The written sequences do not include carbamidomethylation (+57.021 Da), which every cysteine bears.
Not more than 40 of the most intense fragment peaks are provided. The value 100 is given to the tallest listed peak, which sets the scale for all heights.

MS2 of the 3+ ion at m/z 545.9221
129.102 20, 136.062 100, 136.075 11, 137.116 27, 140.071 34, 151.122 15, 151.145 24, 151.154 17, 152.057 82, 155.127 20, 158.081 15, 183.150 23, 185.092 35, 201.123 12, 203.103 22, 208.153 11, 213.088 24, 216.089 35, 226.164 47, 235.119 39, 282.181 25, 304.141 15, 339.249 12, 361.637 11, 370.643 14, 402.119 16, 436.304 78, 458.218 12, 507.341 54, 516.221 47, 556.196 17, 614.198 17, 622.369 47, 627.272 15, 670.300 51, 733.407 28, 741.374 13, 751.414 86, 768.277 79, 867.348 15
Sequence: ETPHS(ph)PGVEDAPIAK(+8) - 50%; else ET(ph)PHSPGVEDAPIAK(+8) - 45%
The fragments leave the site open.
Protein match: LIM domain and actin-binding protein 1 (LIMA1, Q9UHB6) | Location: 486-500 | Species: Homo sapiens
Assigned peaks (top candidate): 137.12 = y1-H2O; 155.13 = y1; 203.10 = a2; 208.15 = y2-H2O; 213.09 = b2-H2O; 226.16 = y2; 235.12 = PH internal; 282.18 = API internal; 339.25 = y3; 402.12 = PHS(ph) internal; 436.30 = y4; 507.34 = y5; 516.22 = b10-H3PO4++; 556.20 = PHS(ph)PG internal; 614.20 = b5-H2O; 622.37 = y6; 733.41 = y7-H2O; 751.41 = y7; 768.28 = b7-H2O; 867.35 = b8-H2O

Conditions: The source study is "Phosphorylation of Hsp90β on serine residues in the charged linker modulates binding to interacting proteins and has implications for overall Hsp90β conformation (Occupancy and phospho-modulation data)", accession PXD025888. Sample source (organism): Homo sapiens. The spectra were recorded on Orbitrap Fusion.